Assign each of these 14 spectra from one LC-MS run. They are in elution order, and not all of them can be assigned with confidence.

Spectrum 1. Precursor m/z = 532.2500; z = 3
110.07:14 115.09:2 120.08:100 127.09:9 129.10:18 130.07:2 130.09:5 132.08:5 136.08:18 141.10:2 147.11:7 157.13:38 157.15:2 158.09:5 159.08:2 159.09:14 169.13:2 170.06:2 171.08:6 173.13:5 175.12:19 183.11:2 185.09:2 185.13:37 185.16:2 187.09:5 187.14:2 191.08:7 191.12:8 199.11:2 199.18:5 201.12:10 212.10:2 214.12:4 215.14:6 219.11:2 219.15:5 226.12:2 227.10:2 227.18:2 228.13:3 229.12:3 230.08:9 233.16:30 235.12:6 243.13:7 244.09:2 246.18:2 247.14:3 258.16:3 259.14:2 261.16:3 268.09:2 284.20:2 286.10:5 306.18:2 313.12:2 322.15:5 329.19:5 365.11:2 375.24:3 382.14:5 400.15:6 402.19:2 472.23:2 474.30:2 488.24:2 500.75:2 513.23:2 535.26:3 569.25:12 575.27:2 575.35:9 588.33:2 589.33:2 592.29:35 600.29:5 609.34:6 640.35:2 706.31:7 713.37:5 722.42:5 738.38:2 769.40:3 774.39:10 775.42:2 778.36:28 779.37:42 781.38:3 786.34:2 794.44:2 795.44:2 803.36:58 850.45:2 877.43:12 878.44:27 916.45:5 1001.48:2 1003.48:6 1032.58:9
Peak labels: 110.07 is imm. H; 120.08 is imm. F; 158.09 is y1-NH3; 175.12 is y1; 233.16 is a2; 261.16 is b2; 322.15 is internal PHS; 402.19 is y6++; 569.25 is y4; 706.31 is y5; 786.34 is y6-NH3; 803.36 is y6; 916.45 is y7; 1003.48 is y8
Peptide call: FLN[Deamidated]DTSLPHSC[Carbamidomethyl]FR (very likely)
Chemical formula: C70H103N19O22S | Explained intensity: 33% | From protein: Unconventional myosin-Ib (MYO1B, O43795) | Protein's organism: Homo sapiens

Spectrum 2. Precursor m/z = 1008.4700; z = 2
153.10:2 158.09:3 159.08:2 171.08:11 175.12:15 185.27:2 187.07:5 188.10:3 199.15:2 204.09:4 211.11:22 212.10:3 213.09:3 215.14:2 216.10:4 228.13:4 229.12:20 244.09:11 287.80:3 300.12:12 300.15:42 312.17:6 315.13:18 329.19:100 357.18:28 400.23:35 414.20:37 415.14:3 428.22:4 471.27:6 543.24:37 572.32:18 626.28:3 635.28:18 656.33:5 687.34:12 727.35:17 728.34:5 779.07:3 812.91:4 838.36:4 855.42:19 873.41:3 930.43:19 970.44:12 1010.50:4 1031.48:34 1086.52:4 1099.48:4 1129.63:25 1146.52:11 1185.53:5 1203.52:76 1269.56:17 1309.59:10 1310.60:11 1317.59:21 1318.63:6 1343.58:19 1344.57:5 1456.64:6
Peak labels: 158.09 is y1-NH3; 159.08 is internal TG; 175.12 is y1; 187.07 is internal GE; 212.10 is b2-H2O; 216.10 is internal TGG; 228.13 is internal VAG; 244.09 is internal GGE; 300.15 is internal GEI; 312.17 is y3-NH3; 315.13 is internal AGGE; 329.19 is y3; 357.18 is internal GGEI; 400.23 is y4; 471.27 is y5; 572.32 is y6; 687.34 is y7; 728.34 is y15-NH3++; 873.41 is y9; 930.43 is y10; 1031.48 is y11; 1086.52 is b11; 1203.52 is y13
Peptide call: [Carbamyl]-SVAGGEIRGDTGGEDTAAPGR (near certain)
Chemical formula: C79H130N28O34 | Explained intensity: 53% | From protein: dCTP pyrophosphatase 1 (DCTPP1, Q9H773) | Protein's organism: Homo sapiens

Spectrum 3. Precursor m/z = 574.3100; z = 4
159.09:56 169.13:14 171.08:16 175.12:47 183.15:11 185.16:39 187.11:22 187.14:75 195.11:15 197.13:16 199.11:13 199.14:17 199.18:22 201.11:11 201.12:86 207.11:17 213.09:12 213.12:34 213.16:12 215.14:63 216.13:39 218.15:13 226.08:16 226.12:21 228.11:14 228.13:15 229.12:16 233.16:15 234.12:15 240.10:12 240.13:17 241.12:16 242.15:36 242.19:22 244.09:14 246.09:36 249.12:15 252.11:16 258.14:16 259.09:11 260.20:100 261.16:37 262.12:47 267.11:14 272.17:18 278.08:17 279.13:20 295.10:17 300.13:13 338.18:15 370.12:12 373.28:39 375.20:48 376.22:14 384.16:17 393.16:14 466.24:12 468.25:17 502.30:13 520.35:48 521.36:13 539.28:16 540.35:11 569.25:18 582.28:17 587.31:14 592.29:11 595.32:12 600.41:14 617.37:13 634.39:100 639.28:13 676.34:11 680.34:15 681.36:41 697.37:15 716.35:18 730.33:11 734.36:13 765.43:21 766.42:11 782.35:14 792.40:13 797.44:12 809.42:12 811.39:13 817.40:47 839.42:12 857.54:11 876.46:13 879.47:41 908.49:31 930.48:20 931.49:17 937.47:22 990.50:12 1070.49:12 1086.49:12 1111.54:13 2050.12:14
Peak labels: 187.14 is y3++; 197.13 is b2-H2O; 215.14 is b2; 242.19 is y2-H2O; 260.20 is y2; 373.28 is y3; 375.20 is internal NFL; 393.16 is internal MNF; 520.35 is y4; 587.31 is b10++; 617.37 is y5-NH3; 634.39 is y5; 765.43 is y6; 817.40 is b7; 879.47 is y7; 930.48 is b8; 990.50 is y8-NH3
Peptide call: LTSKEEELKDIQNMNFLLK as its M+1 isotope (very likely)
Chemical formula: C101H169N25O33S | Explained intensity: 31% | From protein: Kinectin (KTN1, Q86UP2) | Protein's organism: Homo sapiens

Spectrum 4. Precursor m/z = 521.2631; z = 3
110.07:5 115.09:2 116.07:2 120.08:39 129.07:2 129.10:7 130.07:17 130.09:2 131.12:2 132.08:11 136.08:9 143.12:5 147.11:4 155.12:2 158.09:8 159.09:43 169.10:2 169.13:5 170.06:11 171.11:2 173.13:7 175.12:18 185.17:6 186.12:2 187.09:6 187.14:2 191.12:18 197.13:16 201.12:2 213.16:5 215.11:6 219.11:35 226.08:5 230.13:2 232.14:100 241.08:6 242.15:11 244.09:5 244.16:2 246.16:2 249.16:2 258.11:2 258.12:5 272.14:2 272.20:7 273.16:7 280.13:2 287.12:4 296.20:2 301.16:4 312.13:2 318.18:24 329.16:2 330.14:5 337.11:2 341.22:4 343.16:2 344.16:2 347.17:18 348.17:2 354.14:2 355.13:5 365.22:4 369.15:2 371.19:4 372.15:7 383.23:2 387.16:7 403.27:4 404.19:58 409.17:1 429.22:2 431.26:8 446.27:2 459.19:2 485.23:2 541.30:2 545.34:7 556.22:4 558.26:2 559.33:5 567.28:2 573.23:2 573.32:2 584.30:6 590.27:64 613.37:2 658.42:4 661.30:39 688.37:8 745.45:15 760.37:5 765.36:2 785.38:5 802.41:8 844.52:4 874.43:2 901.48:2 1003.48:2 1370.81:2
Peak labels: 120.08 is imm. F; 143.12 is internal AV-CO; 158.09 is y1-NH3; 159.09 is imm. W; 171.11 is internal AV; 175.12 is y1; 185.17 is internal VL-CO; 191.12 is a2; 213.16 is internal VL; 215.11 is y2-NH3; 219.11 is b2; 226.08 is internal EN-H2O; 230.13 is internal AW-CO; 232.14 is y2; 242.15 is internal LQ; 244.09 is internal EN; 258.12 is internal AW; 287.12 is y5-NH3++; 318.18 is b3; 329.16 is y3-H2O; 330.14 is y3-NH3; 341.22 is internal VLQ; 343.16 is internal ENV; 347.17 is y3; 371.19 is internal LQE; 372.15 is internal QEN; 387.16 is y4-NH3; 403.27 is a4; 404.19 is y4; 431.26 is b4; 485.23 is internal LQEN; 559.33 is b5; 590.27 is y5; 661.30 is y6; 688.37 is b6; 760.37 is y7; 785.38 is b7-NH3; 802.41 is b7; 901.48 is b8
Peptide call: FAVLQENVAWGN[Deamidated]GR (near certain)
Chemical formula: C70H104N20O21 | Explained intensity: 71% | From protein: IgGFc-binding protein (FCGBP, Q9Y6R7) | Protein's organism: Homo sapiens

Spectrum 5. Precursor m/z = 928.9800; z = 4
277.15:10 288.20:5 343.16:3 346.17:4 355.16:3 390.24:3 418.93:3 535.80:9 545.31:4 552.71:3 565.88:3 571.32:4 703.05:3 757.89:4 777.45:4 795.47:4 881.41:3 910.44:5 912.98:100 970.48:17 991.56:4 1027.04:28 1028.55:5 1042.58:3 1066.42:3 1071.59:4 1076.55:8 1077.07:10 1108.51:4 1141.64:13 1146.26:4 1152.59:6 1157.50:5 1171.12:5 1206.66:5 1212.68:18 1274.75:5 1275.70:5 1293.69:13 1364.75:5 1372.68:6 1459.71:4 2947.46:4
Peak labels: 277.15 is b2; 288.20 is y2; 355.16 is internal PEQ; 390.24 is b3; 535.80 is b9++; 545.31 is y4; 571.32 is b10++; 757.89 is y12++; 912.98 is y15++; 970.48 is y16++; 1027.04 is y17++; 1076.55 is y18++; 1141.64 is b10; 1212.68 is b11; 1372.68 is b12; 1459.71 is b13
Peptide call: LYLVRPEQAAAC[Carbamidomethyl]STVLDPNVLVTC[Carbamidomethyl]NRPEQEIR as its M+1 isotope (very likely)
Chemical formula: C159H263N47O51S2 | Explained intensity: 66% | From protein: Ephrin-B1 (EFNB1, P98172) | Protein's organism: Homo sapiens

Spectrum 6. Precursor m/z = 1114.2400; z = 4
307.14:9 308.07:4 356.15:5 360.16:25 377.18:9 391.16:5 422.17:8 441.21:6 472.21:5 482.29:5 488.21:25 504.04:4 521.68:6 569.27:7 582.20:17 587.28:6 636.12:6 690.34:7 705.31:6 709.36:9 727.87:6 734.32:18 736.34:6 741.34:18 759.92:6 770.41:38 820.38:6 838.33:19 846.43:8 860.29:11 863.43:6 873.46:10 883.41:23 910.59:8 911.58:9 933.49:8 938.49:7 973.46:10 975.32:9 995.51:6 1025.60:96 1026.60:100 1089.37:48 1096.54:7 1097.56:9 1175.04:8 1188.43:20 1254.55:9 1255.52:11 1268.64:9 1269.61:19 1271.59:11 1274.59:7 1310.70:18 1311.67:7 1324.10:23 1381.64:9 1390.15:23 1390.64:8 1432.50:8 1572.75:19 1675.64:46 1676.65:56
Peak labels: 307.14 is y2; 360.16 is internal PFD; 391.16 is internal FDQ; 422.17 is y3; 488.21 is internal PFDQ; 582.20 is y4; 709.36 is b7; 734.32 is internal PFTC[Carbamidomethyl]LD; 838.33 is y13++; 846.43 is b8; 860.29 is y6; 975.32 is y7; 1089.37 is y8; 1175.04 is b20++; 1188.43 is y9; 1254.55 is b11-NH3; 1271.59 is b11; 1324.10 is b24-H2O++; 1675.64 is y13; 1676.65 is y13 isotope
Peptide call: GVSLTNHHFYDESKPFTC[Carbamidomethyl]LDGSATIPFDQVNDDYC[Carbamidomethyl]DC[Carbamidomethyl]K as its M+1 isotope (very likely)
Chemical formula: C192H278N50O67S3 | Explained intensity: 39% | From protein: Glucosidase 2 subunit beta (PRKCSH, P14314) | Protein's organism: Homo sapiens

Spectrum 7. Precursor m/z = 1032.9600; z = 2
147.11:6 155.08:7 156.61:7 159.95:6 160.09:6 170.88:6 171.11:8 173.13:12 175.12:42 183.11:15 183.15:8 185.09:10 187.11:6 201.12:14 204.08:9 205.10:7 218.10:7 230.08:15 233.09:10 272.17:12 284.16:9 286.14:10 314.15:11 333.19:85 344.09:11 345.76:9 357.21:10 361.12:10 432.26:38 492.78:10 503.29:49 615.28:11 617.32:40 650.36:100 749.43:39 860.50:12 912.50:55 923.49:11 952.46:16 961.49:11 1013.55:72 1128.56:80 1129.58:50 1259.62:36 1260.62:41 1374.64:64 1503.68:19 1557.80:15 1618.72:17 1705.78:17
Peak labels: 171.11 is internal AV; 173.13 is a2; 175.12 is y1; 183.11 is b2-H2O; 201.12 is b2; 205.10 is internal TM-CO; 230.08 is internal ND; 233.09 is internal TM; 314.15 is b3-H2O; 333.19 is y3; 361.12 is internal MND; 432.26 is y4; 503.29 is y5; 650.36 is y6; 749.43 is y7; 912.50 is y8; 1013.55 is y9; 1128.56 is y10; 1259.62 is y11; 1260.62 is y11 isotope; 1374.64 is y12; 1503.68 is y13; 1618.72 is y14
Peptide call: VTMNDEDMDTYVFAVGTR as its M+1 isotope (very likely)
Chemical formula: C87H134N22O32S2 | Explained intensity: 72% | From protein: PAT complex subunit CCDC47 (CCDC47, Q96A33) | Protein's organism: Homo sapiens

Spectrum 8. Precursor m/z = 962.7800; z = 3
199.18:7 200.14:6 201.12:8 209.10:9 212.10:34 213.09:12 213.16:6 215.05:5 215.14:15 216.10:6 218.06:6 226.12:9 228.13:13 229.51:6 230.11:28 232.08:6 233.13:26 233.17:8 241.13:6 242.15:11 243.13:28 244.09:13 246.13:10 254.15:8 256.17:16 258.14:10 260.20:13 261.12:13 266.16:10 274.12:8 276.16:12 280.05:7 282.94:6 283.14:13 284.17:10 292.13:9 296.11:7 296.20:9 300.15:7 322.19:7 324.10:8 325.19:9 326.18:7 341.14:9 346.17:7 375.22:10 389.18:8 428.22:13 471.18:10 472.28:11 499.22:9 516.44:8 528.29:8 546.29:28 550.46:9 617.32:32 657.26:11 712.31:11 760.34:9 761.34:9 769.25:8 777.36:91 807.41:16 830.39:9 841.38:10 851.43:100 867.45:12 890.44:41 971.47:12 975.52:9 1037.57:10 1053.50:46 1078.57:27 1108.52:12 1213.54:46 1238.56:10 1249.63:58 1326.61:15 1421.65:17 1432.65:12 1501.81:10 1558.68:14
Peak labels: 215.14 is a2; 243.13 is b2; 258.14 is y2-H2O; 276.16 is y2; 375.22 is y3; 389.18 is y7++; 528.29 is y5-H2O; 546.29 is y5; 617.32 is y6; 760.34 is y7-NH3; 761.34 is y7-NH3 isotope; 777.36 is y7; 890.44 is y8; 971.47 is b9; 1053.50 is y9; 1213.54 is y10; 1326.61 is y11
Peptide call: LENEGDSLLQTQAC[Carbamidomethyl]LC[Carbamidomethyl]YIC[Carbamidomethyl]AGNVEK as its M+1 isotope (very likely)
Chemical formula: C119H193N33O44S3 | Explained intensity: 33% | From protein: Protein transport protein Sec31A (SEC31A, O94979) | Protein's organism: Homo sapiens

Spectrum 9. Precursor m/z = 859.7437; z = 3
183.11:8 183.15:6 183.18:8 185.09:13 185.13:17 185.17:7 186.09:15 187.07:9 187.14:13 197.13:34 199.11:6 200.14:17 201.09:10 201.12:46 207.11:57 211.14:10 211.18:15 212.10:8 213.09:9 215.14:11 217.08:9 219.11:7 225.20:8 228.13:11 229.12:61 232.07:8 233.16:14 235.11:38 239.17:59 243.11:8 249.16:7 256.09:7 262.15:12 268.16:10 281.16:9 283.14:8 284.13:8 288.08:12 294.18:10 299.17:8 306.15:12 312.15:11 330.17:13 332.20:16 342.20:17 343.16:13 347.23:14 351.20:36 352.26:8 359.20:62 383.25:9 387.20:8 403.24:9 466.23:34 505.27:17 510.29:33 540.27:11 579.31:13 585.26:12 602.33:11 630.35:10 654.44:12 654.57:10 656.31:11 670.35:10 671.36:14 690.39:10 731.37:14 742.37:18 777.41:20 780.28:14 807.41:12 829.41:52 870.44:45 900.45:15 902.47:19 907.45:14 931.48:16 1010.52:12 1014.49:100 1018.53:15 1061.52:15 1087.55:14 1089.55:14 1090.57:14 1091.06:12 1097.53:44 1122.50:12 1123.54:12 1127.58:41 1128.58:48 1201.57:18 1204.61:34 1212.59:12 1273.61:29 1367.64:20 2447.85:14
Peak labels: 201.12 is a2; 229.12 is b2; 294.18 is y2; 299.17 is internal INA; 312.15 is internal ELS-H2O; 330.17 is internal ELS; 342.20 is b3; 351.20 is y3; 466.23 is y4; 540.27 is b5-H2O; 579.31 is y5; 671.36 is b6; 742.37 is y6; 829.41 is y7; 900.45 is y8; 1014.49 is y9; 1127.58 is y10; 1128.58 is y10 isotope; 1273.61 is y11-NH3
Peptide call: VELSEINGDAGSNYINASYIDGFK as its M+1 isotope (likely); or VELSEIN[Deamidated]GDAGSNYINASYIDGFK (long shot)
The extra dalton could be deamidation or an isotope peak.
From protein: Receptor-type tyrosine-protein phosphatase C (PTPRC, P08575) | Protein's organism: Homo sapiens

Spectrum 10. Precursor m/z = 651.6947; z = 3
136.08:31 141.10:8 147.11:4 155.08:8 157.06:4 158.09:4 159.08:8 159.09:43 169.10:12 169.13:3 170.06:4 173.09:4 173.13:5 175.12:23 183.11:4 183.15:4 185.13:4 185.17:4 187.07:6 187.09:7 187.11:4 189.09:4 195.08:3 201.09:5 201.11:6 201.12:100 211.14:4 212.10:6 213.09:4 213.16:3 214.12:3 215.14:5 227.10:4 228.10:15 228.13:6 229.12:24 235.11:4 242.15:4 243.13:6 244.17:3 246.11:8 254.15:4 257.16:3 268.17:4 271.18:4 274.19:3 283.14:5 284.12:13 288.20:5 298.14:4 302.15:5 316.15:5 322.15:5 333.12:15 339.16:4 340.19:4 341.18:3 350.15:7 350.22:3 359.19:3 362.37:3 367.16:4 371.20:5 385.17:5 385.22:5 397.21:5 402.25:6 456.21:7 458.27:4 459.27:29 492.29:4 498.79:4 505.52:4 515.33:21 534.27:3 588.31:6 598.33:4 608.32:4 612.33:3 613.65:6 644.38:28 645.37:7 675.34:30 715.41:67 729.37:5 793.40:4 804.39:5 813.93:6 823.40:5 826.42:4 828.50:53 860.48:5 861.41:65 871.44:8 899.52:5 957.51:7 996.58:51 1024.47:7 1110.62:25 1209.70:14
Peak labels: 141.10 is internal PA-CO; 158.09 is y1-NH3; 159.08 is internal SA; 169.10 is internal PA; 173.09 is internal AE-CO; 175.12 is y1; 185.13 is internal AL; 201.09 is internal AE; 201.12 is a2; 212.10 is internal NP; 214.12 is internal VN; 215.14 is internal EL-CO; 228.10 is internal SSA-H2O; 228.13 is internal LN; 229.12 is b2; 243.13 is internal EL; 246.11 is internal SSA; 257.16 is internal R[Deamidated]V; 271.18 is y2-NH3; 283.14 is internal NPA; 288.20 is y2; 298.14 is b3-H2O; 316.15 is b3; 359.19 is internal ISSA; 371.20 is internal R[Deamidated]VN; 385.17 is b4-H2O; 385.22 is y3-NH3; 402.25 is y3; 456.21 is b5-H2O; 498.79 is y9++; 515.33 is y4; 644.38 is y5; 715.41 is y6; 826.42 is b8-NH3; 828.50 is y7; 899.52 is y8; 957.51 is b9; 996.58 is y9; 1110.62 is y10; 1209.70 is y11
Peptide call: DISSALR[Deamidated]VNPALAELNLR (toss-up); or DISSALRVN[Deamidated]PALAELNLR (long shot)
The site of the modification is ambiguous.
From protein: Ribonuclease inhibitor (RNH1, P13489) | Protein's organism: Homo sapiens

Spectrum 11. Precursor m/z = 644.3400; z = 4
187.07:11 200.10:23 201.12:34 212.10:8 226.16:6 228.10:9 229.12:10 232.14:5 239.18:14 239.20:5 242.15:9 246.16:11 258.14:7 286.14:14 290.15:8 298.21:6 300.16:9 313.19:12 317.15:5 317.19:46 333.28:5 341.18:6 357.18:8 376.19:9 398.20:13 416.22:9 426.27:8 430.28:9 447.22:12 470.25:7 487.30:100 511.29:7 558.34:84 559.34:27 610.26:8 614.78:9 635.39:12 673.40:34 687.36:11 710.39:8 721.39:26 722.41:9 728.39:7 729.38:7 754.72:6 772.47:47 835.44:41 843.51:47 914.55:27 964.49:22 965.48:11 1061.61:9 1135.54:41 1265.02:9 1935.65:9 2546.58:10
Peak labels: 187.07 is internal GE; 200.10 is internal AQ; 201.12 is internal EV-CO; 229.12 is internal EV; 242.15 is internal QL; 246.16 is y2; 258.14 is b3; 286.14 is internal GEV; 300.16 is y3-NH3; 313.19 is internal IAQ; 317.19 is y3; 357.18 is internal GEVA; 398.20 is b5-H2O; 416.22 is b5; 426.27 is internal IAQL; 430.28 is y4; 487.30 is y5; 511.29 is b6-H2O; 558.34 is y6; 710.39 is b8-H2O; 721.39 is y7; 728.39 is b8; 835.44 is y8; 964.49 is y9; 1135.54 is y11
Peptide call: AVSSAIAQLLGEVAQGNENYAGIAAR as its M+1 isotope (very likely)
Chemical formula: C110H181N33O38 | Explained intensity: 59% | From protein: Talin-1 (TLN1, Q9Y490) | Protein's organism: Homo sapiens

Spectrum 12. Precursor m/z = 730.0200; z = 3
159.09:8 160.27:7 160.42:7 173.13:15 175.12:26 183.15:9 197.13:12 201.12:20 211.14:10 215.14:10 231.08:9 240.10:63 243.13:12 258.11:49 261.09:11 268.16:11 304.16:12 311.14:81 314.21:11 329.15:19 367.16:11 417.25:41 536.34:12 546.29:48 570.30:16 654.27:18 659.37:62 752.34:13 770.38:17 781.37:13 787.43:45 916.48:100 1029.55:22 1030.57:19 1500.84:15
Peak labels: 175.12 is y1; 215.14 is internal Q[Deamidated]L-CO; 240.10 is b2-H2O; 243.13 is internal Q[Deamidated]L; 258.11 is b2; 261.09 is internal ME; 304.16 is y2; 311.14 is b3-H2O; 329.15 is b3; 417.25 is y3; 546.29 is y4; 659.37 is y5; 752.34 is b7-H2O; 787.43 is y6; 916.48 is y7; 1029.55 is y8
Peptide call: EQALQEAMEQ[Deamidated]LEQLELER (toss-up); or EQALQ[Deamidated]EAMEQLEQLELER (long shot); or EQALQEAMEQLEQLELER as its M+1 isotope (long shot)
From protein: Switch-associated protein 70 (SWAP70, Q9UH65) | Protein's organism: Homo sapiens

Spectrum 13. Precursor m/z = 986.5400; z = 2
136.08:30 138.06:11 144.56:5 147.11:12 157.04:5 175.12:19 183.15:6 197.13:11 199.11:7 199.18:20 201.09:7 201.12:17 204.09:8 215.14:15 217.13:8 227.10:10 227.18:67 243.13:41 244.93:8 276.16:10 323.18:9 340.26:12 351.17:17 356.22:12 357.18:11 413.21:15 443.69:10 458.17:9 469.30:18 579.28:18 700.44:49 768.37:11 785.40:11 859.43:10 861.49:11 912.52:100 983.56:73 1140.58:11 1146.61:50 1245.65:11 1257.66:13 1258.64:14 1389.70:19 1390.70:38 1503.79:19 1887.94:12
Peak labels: 136.08 is imm. Y; 175.12 is y1; 199.18 is a2; 201.09 is internal AE; 215.14 is internal LE-CO; 227.18 is b2; 243.13 is internal LE; 340.26 is b3; 356.22 is internal LLE; 469.30 is b4; 700.44 is y6; 912.52 is y8; 983.56 is y9; 1140.58 is b10-NH3; 1146.61 is y10; 1257.66 is y11-H2O; 1258.64 is y11-NH3; 1390.70 is y12; 1503.79 is y13
Peptide call: LLLELDQ[Deamidated]YAPDVAELIR (likely); or LLLELDQYAPDVAELIR as its M+1 isotope (long shot)
The extra dalton could be deamidation or an isotope peak.
From protein: GPI-anchor transamidase component PIGU (PIGU, Q9H490) | Protein's organism: Homo sapiens

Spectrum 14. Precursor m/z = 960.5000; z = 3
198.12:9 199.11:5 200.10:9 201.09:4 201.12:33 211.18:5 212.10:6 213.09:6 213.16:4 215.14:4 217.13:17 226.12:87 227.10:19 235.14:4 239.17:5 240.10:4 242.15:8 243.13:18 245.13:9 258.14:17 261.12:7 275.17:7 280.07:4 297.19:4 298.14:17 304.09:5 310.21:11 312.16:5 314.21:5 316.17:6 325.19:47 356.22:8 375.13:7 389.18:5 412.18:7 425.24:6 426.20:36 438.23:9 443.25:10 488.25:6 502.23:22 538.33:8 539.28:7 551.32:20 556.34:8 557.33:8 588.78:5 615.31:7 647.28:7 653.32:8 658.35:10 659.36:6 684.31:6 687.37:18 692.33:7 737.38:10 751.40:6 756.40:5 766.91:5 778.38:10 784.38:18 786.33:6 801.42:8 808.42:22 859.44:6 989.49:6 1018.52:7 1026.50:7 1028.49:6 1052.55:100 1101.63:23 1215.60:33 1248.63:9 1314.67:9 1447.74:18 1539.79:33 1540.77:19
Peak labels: 201.12 is b2; 258.14 is y2-NH3; 275.17 is y2; 298.14 is internal PEA; 314.21 is b3; 316.17 is internal PFA; 325.19 is internal PQV; 356.22 is internal LEL; 412.18 is internal NPEA; 425.24 is b4-H2O; 426.20 is internal PEAQ; 438.23 is y3; 443.25 is b4; 488.25 is internal PQVY; 502.23 is internal PFAAD; 538.33 is b5-H2O; 539.28 is internal PEAQL; 551.32 is y4; 556.34 is b5; 615.31 is internal PFAADL; 687.37 is b6; 737.38 is y6; 784.38 is b7-NH3; 801.42 is b7; 808.42 is y7; 1052.55 is y9; 1215.60 is y10; 1314.67 is y11; 1539.79 is y13
Peptide call: TVLELMNPEAQLPQVYPFAADLYQK as its M+1 isotope (very likely)
Chemical formula: C133H204N30O39S | Explained intensity: 54% | From protein: Ras GTPase-activating-like protein IQGAP1 (IQGAP1, P46940) | Protein's organism: Homo sapiens

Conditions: The material is from Homo sapiens. Experimental condition: material: colon mucosa biopsy (sigmoid); clinical group: healthy control; method: nanoLC C18, Q Exactive Plus, positive DDA, label-free. The protein sample was treated with trypsin for digestion. MS2 fragmentation method: HCD.